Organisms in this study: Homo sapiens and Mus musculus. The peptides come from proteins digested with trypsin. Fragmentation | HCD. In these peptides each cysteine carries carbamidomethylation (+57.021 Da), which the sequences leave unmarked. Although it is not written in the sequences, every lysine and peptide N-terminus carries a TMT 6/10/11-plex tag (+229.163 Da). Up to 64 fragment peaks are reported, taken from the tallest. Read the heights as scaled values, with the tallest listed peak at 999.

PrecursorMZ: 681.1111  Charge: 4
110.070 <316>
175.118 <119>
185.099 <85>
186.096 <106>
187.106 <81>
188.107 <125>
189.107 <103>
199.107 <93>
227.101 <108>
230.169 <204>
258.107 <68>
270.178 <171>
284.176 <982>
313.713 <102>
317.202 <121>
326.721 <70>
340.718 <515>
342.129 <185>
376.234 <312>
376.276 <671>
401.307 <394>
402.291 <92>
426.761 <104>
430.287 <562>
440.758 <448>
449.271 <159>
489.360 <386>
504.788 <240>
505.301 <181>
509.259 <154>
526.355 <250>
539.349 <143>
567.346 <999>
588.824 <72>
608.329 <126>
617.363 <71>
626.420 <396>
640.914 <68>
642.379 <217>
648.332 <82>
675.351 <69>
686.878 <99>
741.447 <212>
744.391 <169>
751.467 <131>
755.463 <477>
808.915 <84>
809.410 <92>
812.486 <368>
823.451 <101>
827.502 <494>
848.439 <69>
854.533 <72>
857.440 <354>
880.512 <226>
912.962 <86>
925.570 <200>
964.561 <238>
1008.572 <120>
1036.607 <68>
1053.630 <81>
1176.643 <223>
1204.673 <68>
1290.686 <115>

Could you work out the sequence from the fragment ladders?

Precursor m/z = 681.1111, charge = 4+, neutral mass = 2720.415 Da.

With water plus a proton (19.018) as the starting point, the y ladder from the C-terminus reads:
y1 376.276: +357.258 = K(+229.16)
y2 489.360: +113.084 = L/I
y3 626.420: +137.060 = H
y4 741.447: +115.027 = D
y5 812.486: +71.039 = A
y6 925.570: +113.084 = L/I
y7 1053.630: +128.060 = Q
The gap from the last y ion to the whole peptide (MH+) is 1667.79, which corresponds to a gap, left open

Stepping through the b ions from the N-terminus, beginning from a proton (1.007):
b1 317.202: +316.195 = S with the terminal +229.16
b2 430.287: +113.085 = L/I
b3 567.346: +137.059 = H
b5 751.467: +184.121 = a gap that may be A + L/I (this step gives no order)
b6 880.512: +129.045 = E
b7 1008.572: +128.060 = Q

From b 1008.572, y 1053.630 and the neutral mass: 660.23 = a gap, left open

The steps fix SLH<gap 184.121>EQ<gap 660.23>QLADHLK, where a mass stands for residues that they leave open. Leu and Ile weigh the same, so both are written L.

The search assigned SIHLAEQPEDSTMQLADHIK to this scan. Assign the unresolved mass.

LA weighs 184.121, for the gap of 184.121.
PEDSTM weighs 660.242, for the gap of 660.23.
The peptide's calculated mass is 2720.421 Da.

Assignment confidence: 0.99
Annotated peaks: imm. H = 110.070, internal PE-CO = 199.107, internal PE = 227.101, cleaved tag = 230.169, internal EQ = 258.107, b3++ = 284.176, y3++ = 313.713, b1 = 317.202, b4++ = 340.718, internal PED = 342.129, b5++ = 376.234, y1 = 376.276, a2 = 402.291, b2 = 430.287, b6++ = 440.758, y2 = 489.360, b7++ = 504.788, a3 = 539.349, b3 = 567.346, y3 = 626.420, b10++ = 675.351, y10++ = 686.878, y4 = 741.447, y11++ = 744.391, b5 = 751.467, y12++ = 808.915, y12++ 13C = 809.410, y5 = 812.486, y13-H2O++ = 848.439, y13++ = 857.440, b6 = 880.512, y14-NH3++ = 912.962, y6 = 925.570, b7 = 1008.572, y7-NH3 = 1036.607, y7 = 1053.630